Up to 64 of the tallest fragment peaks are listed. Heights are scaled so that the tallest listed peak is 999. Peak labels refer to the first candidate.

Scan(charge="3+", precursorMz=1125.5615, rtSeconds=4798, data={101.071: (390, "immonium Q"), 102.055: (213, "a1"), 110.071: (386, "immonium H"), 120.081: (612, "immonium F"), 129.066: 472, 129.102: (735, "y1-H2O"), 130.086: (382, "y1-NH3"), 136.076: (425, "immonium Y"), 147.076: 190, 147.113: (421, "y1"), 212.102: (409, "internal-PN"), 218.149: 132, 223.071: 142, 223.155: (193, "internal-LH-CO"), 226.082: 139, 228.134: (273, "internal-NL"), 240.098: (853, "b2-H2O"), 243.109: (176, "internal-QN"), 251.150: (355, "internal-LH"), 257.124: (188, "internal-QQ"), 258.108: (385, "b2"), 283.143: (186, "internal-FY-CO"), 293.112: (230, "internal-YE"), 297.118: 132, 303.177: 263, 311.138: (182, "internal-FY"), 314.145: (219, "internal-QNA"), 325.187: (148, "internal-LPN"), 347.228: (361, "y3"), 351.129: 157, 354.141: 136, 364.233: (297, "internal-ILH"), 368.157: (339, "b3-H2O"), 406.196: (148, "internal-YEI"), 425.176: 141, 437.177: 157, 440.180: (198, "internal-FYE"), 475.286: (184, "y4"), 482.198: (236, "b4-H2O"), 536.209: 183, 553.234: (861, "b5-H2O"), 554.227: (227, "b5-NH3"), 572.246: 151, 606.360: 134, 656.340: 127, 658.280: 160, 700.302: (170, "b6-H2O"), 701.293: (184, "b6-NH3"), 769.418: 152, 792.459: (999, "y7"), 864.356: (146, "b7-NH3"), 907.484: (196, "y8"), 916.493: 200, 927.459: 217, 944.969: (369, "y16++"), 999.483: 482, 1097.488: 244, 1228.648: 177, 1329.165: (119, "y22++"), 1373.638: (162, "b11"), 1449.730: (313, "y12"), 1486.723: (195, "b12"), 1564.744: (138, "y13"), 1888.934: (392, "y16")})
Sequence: EQQNAFYEILHLPNLN(deam)EEQRN(deam)GFIQSLK (0.80); else EQQNAFYEILHLPN(deam)LNEEQRN(deam)GFIQSLK (0.05)
Localization is not certain.
Taxon: Staphylococcus aureus | Neutral mass: 3373.663 Da

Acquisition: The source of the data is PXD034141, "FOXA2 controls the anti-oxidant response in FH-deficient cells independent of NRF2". Biological source: Mus musculus. Sample conditions: strain: Fh1fl/fl cell line; material: cells; genotype: wild type (Fh1 floxed); treatment: normal IgG pull-down; time: 48 hours culture; extract: RIME immunoprecipitation, on-bead tryptic digest. Digestion protease: trypsin. Which instrument and fragmentation? Q Exactive HF and HCD.